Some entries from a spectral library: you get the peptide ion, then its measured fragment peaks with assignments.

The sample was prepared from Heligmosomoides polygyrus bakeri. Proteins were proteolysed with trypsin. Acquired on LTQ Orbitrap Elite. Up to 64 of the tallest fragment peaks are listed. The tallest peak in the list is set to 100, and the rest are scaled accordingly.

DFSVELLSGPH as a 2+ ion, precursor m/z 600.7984
110.071	2	imm(H)
120.080	8	imm(F)
130.075	2	?
136.075	4	?
141.102	2	?
147.113	2	?
156.077	7	y1
159.112	11	int(SV-CO)
169.124	3	?
172.100	1	?
175.091	5	?
187.108	8	int(SV)
190.086	2	?
197.129	1	?
201.123	2	int(LS)
213.160	8	?
217.097	4	?
229.118	4	int(VE)
235.107	100	a2
243.133	2	int(EL)
245.097	2	?
251.070	2	?
253.130	20	y2
263.103	35	b2
292.139	1	y3-H2O
298.139	2	int(SVE-H2O)
304.128	2	?
310.151	26	y3
314.123	2	?
316.149	6	int(SVE)
322.140	3	a3
332.124	39	b3-H2O
342.199	2	?
350.148	26	?
379.173	4	y4-H2O
397.183	38	y4
403.198	4	?
421.209	1	a4
429.235	4	int(SVEL)
431.193	10	b4-H2O
449.203	2	b4
490.275	2	?
492.259	2	y5-H2O
510.268	25	y5
548.279	1	?
560.237	2	b5-H2O
578.249	4	b5
589.306	2	?
591.794	2	precursor-H2O++
605.342	1	y6-H2O
623.352	25	y6
673.320	1	b6-H2O
691.331	2	b6
716.372	1	?
734.384	10	y7-H2O
752.395	53	y7
775.414	2	?
833.456	1	y8-H2O
846.480	2	?
851.464	22	y8
920.486	5	y9-H2O
938.495	47	y9
961.502	6	?
Est. probability: 99%

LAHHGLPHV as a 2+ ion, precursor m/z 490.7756
110.070	89	imm(H)
115.086	7	?
120.080	14	?
136.075	7	?
138.066	4	?
157.126	9	?
162.091	4	?
166.063	6	?
185.128	5	b2
207.124	22	int(PH-CO)
209.107	11	?
235.119	27	int(PH)
237.115	4	?
247.127	7	?
253.129	6	?
255.145	36	y2
258.103	6	?
261.156	9	?
271.645	5	?
275.125	11	int(HH)
304.175	12	b3-H2O
307.164	4	?
308.172	10	int(HGL)
315.179	6	b6++
322.187	67	b3
326.177	21	?
330.182	30	y6++
340.174	21	?
349.183	11	?
352.198	97	y3
361.197	10	?
363.706	16	b7++
375.696	8	?
381.195	15	?
389.708	5	?
398.714	100	y7++
405.225	7	int(HGLP)
409.234	5	?
412.270	7	?
416.720	5	?
418.238	66	?
423.231	7	b8-H2O++
432.235	50	b8++
434.233	34	y8++
441.241	33	?
445.235	13	?
459.247	12	b4
465.283	6	y4
473.253	8	?
481.771	14	precursor-H2O++
514.293	5	?
516.268	16	b5
522.304	38	y5
542.284	10	?
560.295	4	?
601.358	13	a6
611.341	6	b6-H2O
629.352	60	b6
641.321	5	?
659.363	60	y6
692.373	11	?
721.391	6	?
726.405	16	b7
796.421	10	y7
Est. probability: 99%

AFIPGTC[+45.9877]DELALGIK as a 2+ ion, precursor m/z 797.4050
120.080	3	imm(F)
130.083	1	?
136.075	1	?
147.112	4	y1
155.081	4	int(PG)
159.085	2	?
175.118	1	?
191.118	17	a2
199.180	3	?
219.112	43	b2
256.129	3	int(PGT)
260.197	1	y2
287.177	1	?
293.113	1	?
317.218	4	y3
332.197	5	b3
397.187	3	?
430.303	3	y4
473.186	2	?
501.337	3	y5
520.154	4	int(PGTC[+45.9877]D)
614.425	3	y6
622.805	18	y12-H2O++
631.810	100	y12++
652.303	2	?
688.352	8	y13++
717.409	11	?
743.463	5	y7
780.366	3	?
833.316	5	?
858.496	3	y8
893.449	3	?
946.399	4	?
957.476	1	?
985.408	1	?
1003.422	4	?
1007.489	6	y9
1108.537	6	y10
1116.507	4	?
1165.558	14	y11
1244.600	2	y12-H2O
1262.611	60	y12
1365.625	4	?
Est. probability: 99%

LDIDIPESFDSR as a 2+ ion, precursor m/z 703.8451
120.080	1	imm(F)
175.119	1	y1
183.117	2	?
199.157	1	?
201.123	9	a2
227.141	2	?
229.118	28	b2
253.118	2	?
262.151	11	y2
297.179	2	?
314.197	2	?
342.202	10	b3
344.145	11	int(DID)
419.190	8	y7++
429.235	2	a4
439.219	2	b4-H2O
457.229	46	b4
475.734	2	y8++
542.319	6	a5
570.314	4	b5
576.231	1	int(PESFD)
611.279	5	y5
740.321	3	y6
837.372	100	y7
950.458	8	y8
1065.484	13	y9
1137.469	2	?
1178.570	3	y10
1293.594	2	y11
Est. probability: 99%